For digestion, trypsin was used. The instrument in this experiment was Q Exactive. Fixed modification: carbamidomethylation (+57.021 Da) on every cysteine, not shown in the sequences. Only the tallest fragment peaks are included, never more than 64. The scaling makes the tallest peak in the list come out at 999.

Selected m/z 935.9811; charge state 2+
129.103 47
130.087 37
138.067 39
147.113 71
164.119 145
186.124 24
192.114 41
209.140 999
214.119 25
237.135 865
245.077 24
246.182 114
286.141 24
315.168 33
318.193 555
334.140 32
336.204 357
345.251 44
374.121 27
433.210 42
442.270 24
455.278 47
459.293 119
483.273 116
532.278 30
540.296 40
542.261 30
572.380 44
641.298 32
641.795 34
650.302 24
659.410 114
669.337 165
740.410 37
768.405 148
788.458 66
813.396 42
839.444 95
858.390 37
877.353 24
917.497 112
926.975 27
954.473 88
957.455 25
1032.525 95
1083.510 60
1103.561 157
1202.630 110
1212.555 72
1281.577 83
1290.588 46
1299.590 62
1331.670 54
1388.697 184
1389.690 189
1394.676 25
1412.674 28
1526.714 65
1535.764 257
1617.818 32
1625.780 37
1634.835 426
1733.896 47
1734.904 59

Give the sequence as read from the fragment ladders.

The precursor at m/z 935.9811, charge 2+, has a neutral mass of 1869.948 Da.

Reading the y ions from the C-terminus, with water plus a proton (19.018) as the start:
y1 147.113: +128.095 = K
y2 246.182: +99.069 = V
y3 345.251: +99.069 = V
y4 459.293: +114.042 = N
y5 572.380: +113.087 = L/I
y6 659.410: +87.030 = S
y7 788.458: +129.048 = E
y8 917.497: +129.039 = E
y9 1032.525: +115.028 = D
y10 1103.561: +71.036 = A
y11 1202.630: +99.069 = V
y12 1331.670: +129.040 = E
y13 1388.697: +57.027 = G
y14 1535.764: +147.067 = F
y15 1634.835: +99.071 = V
y16 1733.896: +99.061 = V
Interval from the last y ion to the full peptide (MH+): 137.06 = H

b ions: N-terminus first, starting mass one proton (1.007):
b2 237.135: +236.128 = maybe H + V; order not shown
b3 336.204: +99.069 = V
b4 483.273: +147.069 = F
b5 540.296: +57.023 = G
b6 669.337: +129.041 = E
b7 768.405: +99.068 = V
b8 839.444: +71.039 = A
b9 954.473: +115.029 = D
b10 1083.510: +129.037 = E
b11 1212.555: +129.045 = E
b12 1299.590: +87.035 = S
b13 1412.674: +113.084 = L/I
b14 1526.714: +114.040 = N
b15 1625.780: +99.066 = V
Step from the last b ion to MH+ less water: 227.16 = maybe K + V; order not shown

The match is HVVFGEVADEESLNVVK (calculated mass 1869.947 Da). The masses do not tell L from I, so that choice is not read from the ladders.

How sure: confident
Fragment assignments:
209.140  a2
237.135  b2
318.193  b3-H2O
1634.835  y15
336.204  b3
1535.764  y14
1389.690  y13 isotope
1388.697  y13
669.337  b6
1103.561  y10
768.405  b7
459.293  y4
483.273  b4
246.182  y2
659.410  y6
917.497  y8
1202.630  y11
839.444  b8
1032.525  y9
954.473  b9
1281.577  b12-H2O
1212.555  b11
147.113  y1
788.458  y7
1526.714  b14
1299.590  b12
1083.510  b10
1734.904  y16 isotope
1331.670  y12
1733.896  y16
455.278  a4
129.103  y1-H2O
345.251  y3
572.380  y5
813.396  b15^2+
433.210  int(VFGE)
540.296  b5
740.410  a7
130.087  y1-NH3
1625.780  b15
641.795  b12-H2O^2+ isotope
315.168  int(SLN)
641.298  b12-H2O^2+
1617.818  y15-NH3
334.140  int(FGE)
542.261  b10^2+
1412.674  b13
926.975  precursor-H2O^2+
374.121  int(DEE)
214.119  int(NV)
650.302  b12^2+
442.270  y4-NH3
245.077  int(DE)
186.124  int(NV-CO)
286.141  int(GEV)